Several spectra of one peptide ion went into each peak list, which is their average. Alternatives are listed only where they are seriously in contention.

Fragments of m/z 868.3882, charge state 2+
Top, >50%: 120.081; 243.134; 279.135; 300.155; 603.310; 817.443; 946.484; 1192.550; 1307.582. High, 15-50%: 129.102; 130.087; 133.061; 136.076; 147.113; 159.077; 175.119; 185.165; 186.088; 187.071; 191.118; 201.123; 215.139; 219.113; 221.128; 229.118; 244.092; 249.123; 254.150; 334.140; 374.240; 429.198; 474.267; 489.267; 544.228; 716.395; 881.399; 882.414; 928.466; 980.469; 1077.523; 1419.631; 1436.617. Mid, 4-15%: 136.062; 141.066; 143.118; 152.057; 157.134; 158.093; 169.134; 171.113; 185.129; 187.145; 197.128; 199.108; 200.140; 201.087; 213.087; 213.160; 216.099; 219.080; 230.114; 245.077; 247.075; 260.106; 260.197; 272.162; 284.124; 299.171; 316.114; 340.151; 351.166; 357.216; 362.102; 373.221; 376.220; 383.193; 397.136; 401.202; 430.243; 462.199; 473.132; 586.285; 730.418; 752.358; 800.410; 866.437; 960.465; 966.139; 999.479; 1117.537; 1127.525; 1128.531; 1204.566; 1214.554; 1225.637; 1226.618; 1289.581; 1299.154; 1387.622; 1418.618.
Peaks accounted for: 147.113 (y1 +K) | 260.197 (y2 +L) | 374.240 (y3 +N) | 489.267 (y4 +D) | 603.310 (y5 +N) | 716.395 (y6 +L) | 817.443 (y7 +T) | 946.484 (y8 +E) | 1077.523 (y9 +M) | 1192.550 (y10 +N[Deamidated]) | 1307.582 (y11 +D) | 1436.617 (y12 +E) | 187.071 (b2 +AD) | 300.155 (b3 +L) | 429.198 (b4 +E) | 544.228 (b5 +D) | 129.102 (y1-H2O) | 130.087 (y1-NH3) | 357.216 (y3-NH3) | 586.285 (y5-NH3) | 800.410 (y7-NH3) | 928.466 (y8-H2O) | 1418.618 (y12-H2O) | 159.077 (a2) | 272.162 (a3) | 401.202 (a4) | 187.145 (int. TL-CO) | 197.128 (int. TL-H2O) | 201.123 (int. DL-CO) | 215.139 (int. TL) | 219.080 (int. N[Deamidated]M-CO) | 229.118 (int. DL) | 243.134 (int. LE) | 245.077 (int. ED) | 247.075 (int. N[Deamidated]M) | 362.102 (int. DN[Deamidated]M)
Plausible peptides:
  ADLEDN[Deamidated]METLNDNLK	almost certain
Modifications: deamidation on N6
Calculated mass: 1734.7618 Da
Cleavages seen: 13 of 14
Order taken from the database: A1-D2

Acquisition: The sample was obtained from Escherichia coli. Dissociation method: HCD.